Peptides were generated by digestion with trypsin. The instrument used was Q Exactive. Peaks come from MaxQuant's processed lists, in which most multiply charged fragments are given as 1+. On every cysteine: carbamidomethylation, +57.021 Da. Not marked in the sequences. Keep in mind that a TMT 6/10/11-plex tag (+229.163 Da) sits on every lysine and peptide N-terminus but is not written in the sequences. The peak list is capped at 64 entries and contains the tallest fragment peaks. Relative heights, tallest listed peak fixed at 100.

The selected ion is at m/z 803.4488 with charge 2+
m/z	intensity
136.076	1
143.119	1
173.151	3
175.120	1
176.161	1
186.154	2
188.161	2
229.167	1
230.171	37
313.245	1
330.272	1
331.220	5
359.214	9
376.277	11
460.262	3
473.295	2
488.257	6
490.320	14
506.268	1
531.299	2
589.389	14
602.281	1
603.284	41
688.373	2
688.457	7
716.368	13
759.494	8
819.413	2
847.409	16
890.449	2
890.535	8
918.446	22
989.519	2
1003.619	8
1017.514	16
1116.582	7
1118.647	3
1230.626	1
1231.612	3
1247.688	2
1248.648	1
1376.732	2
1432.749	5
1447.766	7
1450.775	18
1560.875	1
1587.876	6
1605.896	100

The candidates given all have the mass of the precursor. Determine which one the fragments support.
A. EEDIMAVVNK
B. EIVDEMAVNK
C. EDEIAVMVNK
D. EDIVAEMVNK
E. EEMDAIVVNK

A
For the b and y ions, the match counts are 18 for A, 8 for B, 12 for C, 8 for D and 12 for E.

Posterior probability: 0.99
Annotation: 230.17 intact tag, 331.22 a1, 359.21 b1, 376.28 y1, 460.26 a2, 473.30 y2-NH3, 488.26 b2, 490.32 y2, 589.39 y3, 603.28 b3, 688.37 a4, 688.46 y4, 716.37 b4, 759.49 y5, 819.41 a5, 847.41 b5, 890.45 a6, 890.54 y6, 918.45 b6, 989.52 a7, 1003.62 y7, 1017.51 b7, 1116.58 b8, 1118.65 y8, 1230.63 b9, 1247.69 y9, 1605.90 parent